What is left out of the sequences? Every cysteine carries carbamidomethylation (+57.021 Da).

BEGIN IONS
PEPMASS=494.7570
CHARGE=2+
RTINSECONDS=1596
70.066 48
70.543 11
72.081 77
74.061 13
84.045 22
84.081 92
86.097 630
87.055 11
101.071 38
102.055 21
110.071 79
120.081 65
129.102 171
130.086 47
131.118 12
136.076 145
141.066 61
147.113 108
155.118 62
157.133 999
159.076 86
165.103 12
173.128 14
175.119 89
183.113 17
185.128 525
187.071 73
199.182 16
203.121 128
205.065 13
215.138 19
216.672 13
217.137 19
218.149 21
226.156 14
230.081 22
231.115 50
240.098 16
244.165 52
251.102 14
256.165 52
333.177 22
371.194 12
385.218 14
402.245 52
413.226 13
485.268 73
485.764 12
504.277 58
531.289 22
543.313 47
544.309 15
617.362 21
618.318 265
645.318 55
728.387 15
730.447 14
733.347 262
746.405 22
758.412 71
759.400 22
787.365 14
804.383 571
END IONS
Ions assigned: {"175.119": "y1", "402.245": "y3", "531.289": "y4", "618.318": "y5", "733.347": "y6", "804.383": "y7", "185.128": "b2", "256.165": "b3", "371.194": "b4", "385.218": "y3-NH3", "787.365": "y7-NH3", "157.133": "a2", "159.076": "internal AD-CO", "187.071": "internal AD", "84.045": "imm(E-H2O)", "86.097": "imm(L/I)", "87.055": "imm(N)", "102.055": "imm(E)"}
ID: ALADSENLR
P(correct): 99%
Monoisotopic mass: 987.4985 Da
Backbone bonds with an ion: 6 of 8
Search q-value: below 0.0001
Source protein: GrpE protein homolog (100115704, A0A7M7G9P7)
Location: 96-104
Precursor neutral mass: 987.499 Da
Order not fixed by the main ion series: A1-L2, N7-L8

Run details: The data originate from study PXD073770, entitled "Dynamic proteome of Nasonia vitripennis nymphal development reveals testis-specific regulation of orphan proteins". The specimen is from Nasonia vitripennis. The protease here was trypsin. The instrument was Q Exactive HF.